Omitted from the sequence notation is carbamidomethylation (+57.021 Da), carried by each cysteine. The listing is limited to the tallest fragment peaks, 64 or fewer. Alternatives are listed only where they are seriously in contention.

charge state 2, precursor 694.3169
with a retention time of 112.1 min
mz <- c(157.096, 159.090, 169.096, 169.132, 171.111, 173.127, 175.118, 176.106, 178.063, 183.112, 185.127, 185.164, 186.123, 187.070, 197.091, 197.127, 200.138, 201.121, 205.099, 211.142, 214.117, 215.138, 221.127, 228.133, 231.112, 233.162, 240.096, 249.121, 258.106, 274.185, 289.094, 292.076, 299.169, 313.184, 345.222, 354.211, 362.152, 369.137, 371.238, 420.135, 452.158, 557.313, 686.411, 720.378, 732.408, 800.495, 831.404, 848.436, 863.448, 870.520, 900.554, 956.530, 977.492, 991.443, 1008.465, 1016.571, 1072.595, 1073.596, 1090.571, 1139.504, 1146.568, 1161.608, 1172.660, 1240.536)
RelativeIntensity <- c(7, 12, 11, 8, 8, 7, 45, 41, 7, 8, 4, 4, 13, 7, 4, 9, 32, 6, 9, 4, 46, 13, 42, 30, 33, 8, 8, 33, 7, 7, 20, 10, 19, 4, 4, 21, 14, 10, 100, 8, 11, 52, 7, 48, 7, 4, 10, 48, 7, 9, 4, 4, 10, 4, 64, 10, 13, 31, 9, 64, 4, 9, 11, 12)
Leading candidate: FTMCQYWPVR
Reliability: 0.99
Competing matches: none found
Molecular formula: C64H90N16O15S2
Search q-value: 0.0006
Precursor neutral mass: 1386.619 Da
Residues the ladder does not order: F1-T2
Peak identities: y_1 at 175.118, y_2 at 274.185, y_3 at 371.238, y_4 at 557.313, y_5 at 720.378, y_6 at 848.436, y_7 at 1008.465, y_8 at 1139.504, b_2 at 249.121, y_3-NH3 at 354.211, y_6-NH3 at 831.404, y_7-NH3 at 991.443, b_2-H2O at 231.112, b_3-H2O at 362.152, a_2 at 221.127, int. PV-CO at 169.132, int. PV at 197.127, int. CQ at 289.094, int. MC at 292.076, int. MCQ at 420.135, int. CQY at 452.158, imm(W) at 159.090

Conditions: The protease here was trypsin. Fragmentation: HCD; instrument: Q Exactive.